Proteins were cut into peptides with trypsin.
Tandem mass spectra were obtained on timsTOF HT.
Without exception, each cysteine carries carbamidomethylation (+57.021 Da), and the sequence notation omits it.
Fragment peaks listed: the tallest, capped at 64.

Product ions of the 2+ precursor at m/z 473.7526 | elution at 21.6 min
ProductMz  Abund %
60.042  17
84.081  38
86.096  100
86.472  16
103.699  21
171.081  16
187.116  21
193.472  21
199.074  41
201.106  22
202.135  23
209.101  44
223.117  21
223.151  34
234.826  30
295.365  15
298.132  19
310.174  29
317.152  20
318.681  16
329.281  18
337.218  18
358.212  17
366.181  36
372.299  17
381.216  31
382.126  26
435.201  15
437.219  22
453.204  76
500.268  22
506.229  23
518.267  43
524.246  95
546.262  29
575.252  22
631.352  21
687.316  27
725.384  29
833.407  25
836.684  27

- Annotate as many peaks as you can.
  310.174 is y2 +YK; 381.216 is y3 +A; 518.267 is y4 +H; 631.352 is y5 +L; 833.407 is y7 +SD; 453.204 is SDLH internal; 84.081 is Imm-K-NH3; 86.096 is Imm-L/I

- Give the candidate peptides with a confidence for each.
  LSDLHAYK [0.99]

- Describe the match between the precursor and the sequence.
  Expected m/z 473.7533; deviation -1.4 ppm.

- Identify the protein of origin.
  Hemoglobin subunit alpha (HBA, P60529, Canis lupus), residues 83 to 90 (not unique: other genes encoding it, 10).

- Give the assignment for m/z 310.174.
  The annotation at m/z 310.174 is y2, which stands for the last 2 residues (YK), charge 1+.